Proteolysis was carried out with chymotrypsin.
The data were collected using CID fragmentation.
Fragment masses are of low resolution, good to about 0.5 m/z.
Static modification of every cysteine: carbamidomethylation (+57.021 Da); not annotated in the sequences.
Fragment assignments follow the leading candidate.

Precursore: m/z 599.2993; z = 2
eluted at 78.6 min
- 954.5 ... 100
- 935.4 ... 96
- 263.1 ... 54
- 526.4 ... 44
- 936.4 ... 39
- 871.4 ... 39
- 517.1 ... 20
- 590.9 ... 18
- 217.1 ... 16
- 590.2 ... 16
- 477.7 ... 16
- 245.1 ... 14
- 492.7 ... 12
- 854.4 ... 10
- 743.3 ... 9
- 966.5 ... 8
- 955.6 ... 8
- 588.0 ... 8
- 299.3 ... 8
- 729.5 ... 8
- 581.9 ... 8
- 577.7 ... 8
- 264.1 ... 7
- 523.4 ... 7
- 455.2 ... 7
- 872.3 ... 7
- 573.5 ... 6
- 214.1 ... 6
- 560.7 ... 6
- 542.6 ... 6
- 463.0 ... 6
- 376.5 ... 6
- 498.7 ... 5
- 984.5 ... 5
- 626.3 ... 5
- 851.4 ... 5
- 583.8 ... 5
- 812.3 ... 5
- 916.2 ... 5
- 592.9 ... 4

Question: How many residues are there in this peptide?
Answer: It has 11 residues.

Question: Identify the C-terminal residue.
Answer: That is phenylalanine (F).

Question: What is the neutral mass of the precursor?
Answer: Take the m/z, subtract 1.00728, multiply what remains by 2, and you get 1196.584 Da.

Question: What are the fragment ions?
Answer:
263.1  y2 +PF
743.3  y6
871.4  y7 +Q
984.5  y8 +I
492.7  y8^2
214.1  b3 +GGV
455.2  b5 +IQ
935.4  b9
245.1  y2-H2O
854.4  y7-NH3
966.5  y8-H2O
299.3  a4
590.2  precursor-H2O^2
872.3  y7+i
936.4  b9+i

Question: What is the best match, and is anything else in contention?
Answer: GGVIQDDHIPF (near certain)

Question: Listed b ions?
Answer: b3, b5 and b9.

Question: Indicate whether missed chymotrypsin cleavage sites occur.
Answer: The peptide contains none.